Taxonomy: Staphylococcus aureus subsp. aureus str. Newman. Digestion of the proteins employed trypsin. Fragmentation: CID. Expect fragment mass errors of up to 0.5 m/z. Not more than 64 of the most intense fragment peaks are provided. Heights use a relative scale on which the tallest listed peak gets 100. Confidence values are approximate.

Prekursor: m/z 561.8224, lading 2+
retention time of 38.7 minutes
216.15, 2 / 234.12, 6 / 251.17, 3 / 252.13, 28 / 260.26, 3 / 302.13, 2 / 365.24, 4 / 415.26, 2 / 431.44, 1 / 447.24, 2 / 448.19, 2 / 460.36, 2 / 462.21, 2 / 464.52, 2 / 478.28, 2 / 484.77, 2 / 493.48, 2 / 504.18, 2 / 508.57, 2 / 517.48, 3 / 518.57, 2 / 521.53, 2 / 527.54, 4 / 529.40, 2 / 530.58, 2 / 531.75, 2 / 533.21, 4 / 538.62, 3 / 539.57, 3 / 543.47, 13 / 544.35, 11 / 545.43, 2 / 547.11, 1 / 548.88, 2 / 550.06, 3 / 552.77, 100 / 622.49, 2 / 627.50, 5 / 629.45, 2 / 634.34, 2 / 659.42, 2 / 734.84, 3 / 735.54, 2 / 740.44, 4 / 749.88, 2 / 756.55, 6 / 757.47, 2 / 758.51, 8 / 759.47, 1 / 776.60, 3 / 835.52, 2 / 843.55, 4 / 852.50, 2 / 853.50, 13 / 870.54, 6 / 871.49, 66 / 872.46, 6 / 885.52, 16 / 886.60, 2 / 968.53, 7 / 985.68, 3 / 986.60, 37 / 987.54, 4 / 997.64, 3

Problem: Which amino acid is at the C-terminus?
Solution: K = lysine.

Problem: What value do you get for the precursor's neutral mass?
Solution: (m/z − 1.00728) × 2 = 1121.630 Da.

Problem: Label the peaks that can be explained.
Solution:
252.13: y2
365.24: y3
627.50: y5
756.55: y6
885.52: y7
986.60: y8
659.42: b5
758.51: b6
871.49: b7
234.12: y2-H2O
478.28: b4-H2O
740.44: b6-H2O
853.50: b7-H2O
843.55: a7
552.77: precursor-H2O++
757.47: y6 isotope
759.47: b6 isotope
872.46: b7 isotope
886.60: y7 isotope
987.54: y8 isotope

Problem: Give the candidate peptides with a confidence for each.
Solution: K(+8)TEEYVIPK(+8)
ID confidence: 0.99

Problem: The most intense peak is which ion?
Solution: m/z: 552.77 | Ion: precursor-H2O++ | Description: the whole peptide after loss of water

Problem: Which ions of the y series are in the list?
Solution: y2, y3, y5, y6, y7 and y8.

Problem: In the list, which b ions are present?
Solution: b5, b6 and b7.

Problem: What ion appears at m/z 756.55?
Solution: The ion observed at m/z 756.55 is y6. It represents the last 6 residues (EYVIPK), charge 1+.